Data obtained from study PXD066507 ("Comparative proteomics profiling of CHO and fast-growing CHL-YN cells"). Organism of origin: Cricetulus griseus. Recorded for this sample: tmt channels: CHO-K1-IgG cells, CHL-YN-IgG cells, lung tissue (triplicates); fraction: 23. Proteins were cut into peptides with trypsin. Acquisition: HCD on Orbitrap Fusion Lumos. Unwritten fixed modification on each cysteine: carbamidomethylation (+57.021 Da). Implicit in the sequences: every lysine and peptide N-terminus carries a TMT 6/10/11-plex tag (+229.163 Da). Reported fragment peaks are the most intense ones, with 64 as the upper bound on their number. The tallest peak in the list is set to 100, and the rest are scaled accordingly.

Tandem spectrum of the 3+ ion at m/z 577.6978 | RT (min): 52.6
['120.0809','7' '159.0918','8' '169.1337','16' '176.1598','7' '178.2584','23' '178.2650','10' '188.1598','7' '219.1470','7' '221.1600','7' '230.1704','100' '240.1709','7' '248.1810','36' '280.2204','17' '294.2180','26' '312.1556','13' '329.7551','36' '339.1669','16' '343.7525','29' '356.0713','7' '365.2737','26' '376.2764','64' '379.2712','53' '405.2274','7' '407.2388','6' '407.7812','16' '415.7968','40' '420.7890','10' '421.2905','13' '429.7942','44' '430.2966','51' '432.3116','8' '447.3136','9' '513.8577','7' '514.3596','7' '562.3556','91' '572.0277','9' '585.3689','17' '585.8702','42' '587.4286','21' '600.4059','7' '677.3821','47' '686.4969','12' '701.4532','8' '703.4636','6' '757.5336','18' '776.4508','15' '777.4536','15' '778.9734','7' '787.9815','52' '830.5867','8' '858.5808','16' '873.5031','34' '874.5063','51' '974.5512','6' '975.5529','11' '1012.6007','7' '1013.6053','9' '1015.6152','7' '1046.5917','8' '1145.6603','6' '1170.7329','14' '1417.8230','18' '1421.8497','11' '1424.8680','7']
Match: KVATPVDWK, 99%
Modified residues: only the fixed ones; Formula: C73[13C]12H138N15[15N]3O19; Calculated monoisotopic mass: 1730.0699 Da; Precursor error: +0.9 ppm; Matched intensity: 50%; Bonds covered: 8 of 8; Neutral mass: 1730.072 Da
Identified fragments:
['120.0809','7' [none] '159.0918','8' [immonium W] '169.1337','16' [none] '176.1598','7' [none] '178.2584','23' [none] '178.2650','10' [none] '188.1598','7' [none] '219.1470','7' [none] '221.1600','7' [none] '230.1704','100' [whole tag] '240.1709','7' [none] '248.1810','36' [none] '280.2204','17' [none] '294.2180','26' [b1++] '312.1556','13' [int PVD] '329.7551','36' [none] '339.1669','16' [none] '343.7525','29' [b2++] '356.0713','7' [none] '365.2737','26' [none] '376.2764','64' [y1] '379.2712','53' [b3++] '405.2274','7' [none] '407.2388','6' [none] '407.7812','16' [none] '415.7968','40' [none] '420.7890','10' [b4-H2O++] '421.2905','13' [none] '429.7942','44' [b4++] '430.2966','51' [none] '432.3116','8' [none] '447.3136','9' [none] '513.8577','7' [none] '514.3596','7' [none] '562.3556','91' [y2] '572.0277','9' [p-NH3+++] '585.3689','17' [b7++] '585.8702','42' [none] '587.4286','21' [b1] '600.4059','7' [none] '677.3821','47' [y3] '686.4969','12' [b2] '701.4532','8' [none] '703.4636','6' [none] '757.5336','18' [b3] '776.4508','15' [y4] '777.4536','15' [y4 13C] '778.9734','7' [none] '787.9815','52' [none] '830.5867','8' [a4] '858.5808','16' [b4] '873.5031','34' [y5] '874.5063','51' [none] '974.5512','6' [y6] '975.5529','11' [none] '1012.6007','7' [none] '1013.6053','9' [none] '1015.6152','7' [none] '1046.5917','8' [none] '1145.6603','6' [none] '1170.7329','14' [none] '1417.8230','18' [none] '1421.8497','11' [none] '1424.8680','7' [none]]